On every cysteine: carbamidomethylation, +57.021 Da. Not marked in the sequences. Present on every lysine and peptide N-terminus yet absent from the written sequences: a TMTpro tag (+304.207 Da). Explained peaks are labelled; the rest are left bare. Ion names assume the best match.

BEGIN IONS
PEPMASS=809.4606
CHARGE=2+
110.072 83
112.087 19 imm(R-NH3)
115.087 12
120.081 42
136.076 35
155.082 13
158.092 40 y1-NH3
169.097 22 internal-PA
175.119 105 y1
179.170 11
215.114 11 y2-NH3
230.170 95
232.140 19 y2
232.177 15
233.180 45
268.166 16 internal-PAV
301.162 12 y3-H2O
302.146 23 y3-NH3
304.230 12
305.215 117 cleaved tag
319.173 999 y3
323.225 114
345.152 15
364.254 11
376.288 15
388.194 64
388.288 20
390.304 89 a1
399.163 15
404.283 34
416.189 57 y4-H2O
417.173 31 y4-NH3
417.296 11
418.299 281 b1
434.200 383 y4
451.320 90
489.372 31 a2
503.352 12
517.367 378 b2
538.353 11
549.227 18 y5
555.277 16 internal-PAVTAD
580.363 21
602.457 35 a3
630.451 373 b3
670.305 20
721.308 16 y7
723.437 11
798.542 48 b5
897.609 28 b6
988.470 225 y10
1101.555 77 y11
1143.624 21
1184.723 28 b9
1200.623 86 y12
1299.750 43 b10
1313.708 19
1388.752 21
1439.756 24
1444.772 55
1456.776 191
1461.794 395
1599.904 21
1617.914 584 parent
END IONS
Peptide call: LVIPAVTADN(+0.98)SGR
Est. probability: 0.99
Chemical formula: C64[13C]7H121N17[15N]2O23; Calculated mass: 1616.9058 Da; Intensity explained: 73%; Bond coverage: 10 of 12; Neutral mass: 1616.907 Da

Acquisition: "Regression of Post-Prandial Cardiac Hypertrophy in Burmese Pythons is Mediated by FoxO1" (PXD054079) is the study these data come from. Species sampled: Python bivittatus. Recorded for this sample: material: heart ventricle tissue; mixed: pooled feeding timepoints (TMT multiplex). Protease used: trypsin. Data acquired on Q Exactive HF-X. Charge deconvolution was applied to those fragments whose charge was readable.